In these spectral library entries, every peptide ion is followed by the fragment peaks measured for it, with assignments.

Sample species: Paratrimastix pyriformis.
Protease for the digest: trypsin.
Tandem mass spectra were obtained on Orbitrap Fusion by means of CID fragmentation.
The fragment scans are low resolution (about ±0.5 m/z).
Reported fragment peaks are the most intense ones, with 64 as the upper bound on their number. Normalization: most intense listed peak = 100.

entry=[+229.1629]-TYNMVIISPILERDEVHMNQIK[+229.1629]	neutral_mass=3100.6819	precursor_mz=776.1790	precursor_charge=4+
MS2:
376.29 25 y1; 419.71 15;
489.36 27 y2; 490.40 13;
500.46 16 y6++; 550.00 48 y7++;
582.08 24; 608.21 13;
614.34 12 y8++; 617.45 12 y3;
619.62 22; 642.26 27;
643.49 20; 651.13 16;
670.57 16; 680.40 19;
683.28 11; 699.31 30;
701.79 29; 706.70 17;
718.33 15; 727.66 12;
731.44 37 y4; 732.38 22 y4 iso1;
734.76 16; 739.40 38 b4;
740.40 15 b4 iso1; 747.92 43;
749.99 14; 755.50 15;
756.25 12; 763.57 33;
795.70 13; 829.70 44;
838.47 38 b5; 839.54 31;
862.50 33 y5; 872.18 59;
909.71 14; 938.58 25;
943.40 11; 944.35 13;
951.52 28 b6; 952.66 24;
967.50 10; 968.23 14;
976.32 64 y14++; 977.19 46;
983.39 12; 1002.90 65 b15++;
1003.77 33; 1011.44 17;
1012.40 19; 1019.51 17 y15++;
1020.36 75; 1052.76 100;
1060.38 16; 1061.33 17;
1064.57 11 b7; 1068.46 15;
1076.89 38; 1121.67 13;
1133.25 12; 1133.90 10
Confidence: near certain, 99%

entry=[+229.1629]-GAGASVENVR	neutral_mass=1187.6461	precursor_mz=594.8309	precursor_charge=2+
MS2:
175.22 10 y1; 226.06 5;
230.30 20; 257.26 6 y2-NH3;
259.25 7 a1; 287.25 19 b1;
327.80 12; 330.39 16 a2;
355.37 5; 358.28 22 b2;
371.25 17 y3-NH3; 388.33 73 y3;
389.23 6 y3 iso1; 401.15 7;
415.25 11 b3; 458.31 8 a4;
477.52 6; 480.52 6;
483.19 5; 486.24 20 b4;
499.09 6; 500.32 7 y4-NH3;
507.81 22; 509.16 7;
516.83 11; 517.44 8 y4;
528.38 5; 555.41 27 b5-H2O;
558.78 5; 559.71 6;
561.41 5; 562.73 34;
565.00 11; 571.72 7;
573.39 70 b5; 574.71 5;
576.21 6; 576.96 21;
579.78 14; 584.44 8;
586.06 81 precursor-H2O++; 588.24 7;
616.21 5; 644.37 11;
654.46 14 b6-H2O; 672.40 46 b6;
703.26 17; 773.27 8;
774.36 11 y7; 801.41 100 b7;
818.64 9; 831.47 51 y8;
902.53 19 y9; 915.59 60 b8;
959.49 31; 986.66 7 a9;
1014.60 32 b9; 1015.57 5 b9 iso1;
1016.48 5; 1030.55 25;
1031.71 49; 1032.54 13;
1033.56 74; 1034.70 47
Confidence: near certain, 99%

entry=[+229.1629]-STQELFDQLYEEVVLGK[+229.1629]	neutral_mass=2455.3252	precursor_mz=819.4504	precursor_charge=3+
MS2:
376.35 12 y1; 377.34 2 y1 iso1;
415.29 2; 432.39 1;
433.27 49 y2; 434.36 12 y2 iso1;
546.44 12 y3 or b3; 547.49 2;
645.42 7 y4; 646.60 5;
728.30 2; 744.40 1;
769.73 1; 788.33 2 b5;
792.49 2 b11++; 802.10 1;
802.72 1; 808.14 2;
857.15 14 b12++; 858.06 2;
867.68 1; 892.73 1;
906.92 38 b13++; 935.33 1;
947.57 2; 956.46 100 y14++ or b14++;
1005.63 3; 1006.50 1;
1013.01 69 b15++; 1014.32 2;
1041.56 17; 1291.69 2 b9;
1454.93 1; 1455.85 1
Confidence: near certain, 99%

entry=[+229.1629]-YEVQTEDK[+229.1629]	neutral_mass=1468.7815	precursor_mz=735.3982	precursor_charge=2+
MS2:
230.28 23; 248.30 5;
301.35 2; 365.24 9 a1;
375.24 2; 376.34 93 y1;
377.06 4; 393.26 20 b1;
473.28 3 y2-H2O; 491.30 22 y2;
494.30 9 a2; 501.25 6;
522.29 57 b2; 523.41 6 b2 iso1;
541.36 51; 542.24 2;
588.39 4; 593.23 8 a3;
620.36 16 y3; 621.37 39 b3;
638.27 5; 639.46 3;
656.56 11; 658.04 8;
702.28 7; 703.41 5;
704.32 3; 713.58 17;
721.43 33 y4; 722.70 3;
726.51 49 precursor-H2O++; 749.40 23 b4;
806.31 3; 814.37 4;
831.36 10; 832.42 19 y5-NH3 or b5-H2O;
849.49 22 y5; 850.49 13 b5;
929.60 50; 948.63 42 y6;
951.52 2 a6; 961.57 4 b6-H2O;
969.57 5; 979.30 27;
980.44 2; 986.57 3;
997.48 3; 1024.80 4;
1059.63 5 y7-H2O; 1076.60 3 b7-H2O;
1077.73 36 y7; 1094.56 100 b7;
1095.69 18 b7 iso1; 1112.56 13;
1240.77 20; 1294.75 4;
1295.72 4; 1297.79 8;
1311.76 16; 1312.77 33;
1313.69 10; 1314.79 32;
1315.80 31; 1317.05 5
Confidence: near certain, 99%

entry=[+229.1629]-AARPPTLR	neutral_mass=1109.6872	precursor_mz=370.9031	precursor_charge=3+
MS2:
110.09 1; 111.19 1;
147.13 3; 158.02 1;
175.13 2 y1; 230.29 1;
241.22 3; 243.71 2;
245.55 2; 248.33 2;
250.51 2; 259.23 7;
264.76 8 b3++; 275.89 1;
280.90 2; 285.13 3;
292.19 4 y5++; 294.04 2;
301.28 4 b1; 304.52 1;
311.38 7; 315.26 1;
344.55 2; 345.25 4;
348.86 1; 349.93 5;
351.15 3; 352.05 1;
352.92 2; 353.99 6;
355.11 100; 356.19 6;
358.46 1; 359.89 2;
361.79 5; 364.81 8;
366.13 1; 376.30 7;
377.28 2; 383.79 3;
389.28 1; 390.31 3;
406.22 1; 412.23 3;
433.26 2; 441.18 2;
442.14 2; 446.70 1;
447.58 2; 454.88 3;
468.86 5; 469.71 1;
476.78 3; 477.66 9;
479.13 2; 482.15 4;
486.23 2 y4; 489.39 3;
490.41 1; 492.33 3;
511.41 3; 583.30 5 y5;
621.19 2; 622.11 3
Confidence: near certain, 98%

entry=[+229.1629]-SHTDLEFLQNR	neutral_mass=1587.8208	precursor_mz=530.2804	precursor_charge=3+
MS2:
175.21 2; 213.76 3;
227.67 3 b2++; 233.34 1;
243.20 2; 255.27 2;
269.35 2; 272.21 3 y2-NH3;
278.21 6 b3++; 289.25 6;
313.74 3; 326.75 8 b4-H2O++;
335.75 55 b4++; 336.57 3;
339.41 6 y5++; 369.34 2;
378.30 11; 383.29 4;
390.29 2; 392.29 24 b5++;
393.12 2; 400.36 3;
417.19 27 y3; 418.17 3 y3 iso1;
433.78 2; 442.79 10;
447.85 18 b6-H2O++; 454.33 11 b2;
456.82 100 b6++; 460.21 3 y7++;
480.81 5; 495.25 2;
507.25 4; 508.64 2;
509.72 2; 512.38 2;
513.28 6 y4-NH3; 516.16 10;
518.49 19; 521.32 8 b7-H2O++;
524.33 59 precursor-H2O+++; 525.48 1;
555.34 2 b3; 568.35 2;
572.81 3; 577.89 3;
586.87 11 b8++; 629.30 2;
641.70 1; 650.92 5 b9++;
660.27 2; 670.29 10 b4;
671.38 2 b4 iso1; 677.32 42 y5;
678.46 8 y5 iso1; 707.90 2;
717.41 2; 783.51 4 b5;
806.44 20 y6; 807.72 3;
894.48 2; 912.50 5 b6;
919.59 9 y7; 1034.58 3 y8
Confidence: near certain, 99%